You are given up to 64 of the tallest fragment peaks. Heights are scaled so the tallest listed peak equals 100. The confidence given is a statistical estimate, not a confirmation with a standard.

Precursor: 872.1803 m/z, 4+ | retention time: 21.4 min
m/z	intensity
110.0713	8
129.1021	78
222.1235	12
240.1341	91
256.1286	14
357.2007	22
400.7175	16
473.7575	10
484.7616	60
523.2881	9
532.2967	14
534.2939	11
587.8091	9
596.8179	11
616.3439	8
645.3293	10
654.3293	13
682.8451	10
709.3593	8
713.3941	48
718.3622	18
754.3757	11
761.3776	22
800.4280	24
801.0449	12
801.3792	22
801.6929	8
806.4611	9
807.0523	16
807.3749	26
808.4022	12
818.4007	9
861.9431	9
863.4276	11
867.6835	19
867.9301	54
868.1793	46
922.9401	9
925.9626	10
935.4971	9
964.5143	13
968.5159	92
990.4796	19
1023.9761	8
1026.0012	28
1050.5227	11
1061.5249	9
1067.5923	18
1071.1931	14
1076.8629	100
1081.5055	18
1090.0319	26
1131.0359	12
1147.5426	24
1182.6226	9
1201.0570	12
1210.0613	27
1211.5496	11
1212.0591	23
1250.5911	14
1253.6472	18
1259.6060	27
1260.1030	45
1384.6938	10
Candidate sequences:
1. EKPERPAGVVEDGAAEETVHMADVPASPSEKPR (confident)
Chemical formula: C147H237N43O53S
Calculated mass: 3484.6893 Da
Error: +0.8 ppm
Bonds covered: 18 of 32
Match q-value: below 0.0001
Protein match: Uncharacterized protein (Amuc_1787, B2UMP9)
Protein positions: 61-93
Species: Akkermansia muciniphila
Peak assignments: y5 (616.3439), y6 (713.3941), y6^2+ (357.2007), y7 (800.4280), y7^2+ (400.7175), y9 (968.5159), y9^2+ (484.7616), y10 (1067.5923), y10^2+ (534.2939), y11 (1182.6226), y12 (1253.6472), y13 (1384.6938), y14^2+ (761.3776), y17^2+ (925.9626), y18^2+ (990.4796), y19^2+ (1026.0012), y20^2+ (1061.5249), y21^2+ (1090.0319), y22^2+ (1147.5426), y23^2+ (1212.0591), y31^3+ (1076.8629), b9 (964.5143), b10^2+ (532.2967), b11^2+ (596.8179), b12^2+ (654.3293), b13^2+ (682.8451), b14^2+ (718.3622), b16^2+ (818.4007), b23^2+ (1210.0613), b23^3+ (807.0523), b24^2+ (1259.6060), y21-NH3^2+ (1081.5055), b2-H2O (240.1341), b9-H2O^2+ (473.7575), b10-H2O^2+ (523.2881), b11-H2O^2+ (587.8091), b12-H2O^2+ (645.3293), b14-H2O^2+ (709.3593), b23-H2O^2+ (1201.0570), b24-H2O^2+ (1250.5911), p-H2O^4+ (867.6835), p-NH3^4+ (867.9301), internal-PAS (256.1286), immonium H (110.0713), p-NH3^4+ iso1 (868.1793), b24^2+ iso1 (1260.1030)

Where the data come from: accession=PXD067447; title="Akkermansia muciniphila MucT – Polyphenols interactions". Sample species: Akkermansia muciniphila ATCC BAA-835. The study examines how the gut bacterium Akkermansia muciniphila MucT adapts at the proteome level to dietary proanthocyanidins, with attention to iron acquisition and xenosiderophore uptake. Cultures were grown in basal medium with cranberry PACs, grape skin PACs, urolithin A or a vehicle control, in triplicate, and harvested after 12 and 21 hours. Experimental condition: strain: MucT (ATCC BAA-835); material: cells; medium: basal medium; treatment: vehicle control; time: 12 h. Enzymatic digestion was performed using trypsin. Setup: Orbitrap Exploris 480, HCD.